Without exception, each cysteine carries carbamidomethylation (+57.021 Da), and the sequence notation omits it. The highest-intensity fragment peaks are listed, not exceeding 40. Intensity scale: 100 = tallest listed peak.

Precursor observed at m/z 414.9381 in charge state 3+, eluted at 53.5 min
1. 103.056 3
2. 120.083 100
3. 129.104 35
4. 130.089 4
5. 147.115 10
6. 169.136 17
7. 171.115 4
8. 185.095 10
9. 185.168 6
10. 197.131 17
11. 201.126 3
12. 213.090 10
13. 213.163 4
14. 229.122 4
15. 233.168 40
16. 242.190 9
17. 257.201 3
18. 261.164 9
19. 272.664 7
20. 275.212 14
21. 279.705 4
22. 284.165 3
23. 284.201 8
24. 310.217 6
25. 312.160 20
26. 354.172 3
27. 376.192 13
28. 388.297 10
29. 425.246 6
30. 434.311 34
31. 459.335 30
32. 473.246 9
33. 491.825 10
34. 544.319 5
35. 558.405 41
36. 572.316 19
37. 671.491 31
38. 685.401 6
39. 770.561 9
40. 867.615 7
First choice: FLDPVIVALKK
Posterior probability: 99%
Mass error: +14.2 ppm | Bonds covered: 9 of 10 | Protein: lipoate--protein ligase (lplJ, A0A1D2LUD1) | Protein's organism: Brochothrix thermosphacta | Measured neutral mass: 1241.792 Da | Order not fixed by the main ion series: F1-L2
Peaks accounted for:
120.083 immonium F
129.104 y1-18
130.089 y1-17
147.115 y1
169.136 internal PV-28
171.115 internal VA
185.095 internal DP-28
185.168 internal VI-28
197.131 internal PV
201.126 internal LD-28
213.090 internal DP
213.163 internal VI
229.122 internal LD
233.168 a2
242.190 internal LK
257.201 y2-18
261.164 b2
275.212 y2
279.705 y5^2
284.201 internal IVA
310.217 internal PVI
312.160 internal DPV
376.192 b3
388.297 y3
425.246 internal LDPV
434.311 y8^2
459.335 y4
473.246 b4
491.825 y9^2
544.319 a5
558.405 y5
572.316 b5
671.491 y6
685.401 b6
770.561 y7
867.615 y8

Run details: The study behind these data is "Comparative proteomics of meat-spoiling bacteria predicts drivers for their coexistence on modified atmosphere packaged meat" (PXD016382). Experimental condition: material: bacterial cells; medium: meat simulation medium; time: exponential growth phase. Digestion: trypsin. Peptides were fragmented with HCD and the spectra were recorded on Q Exactive HF-X.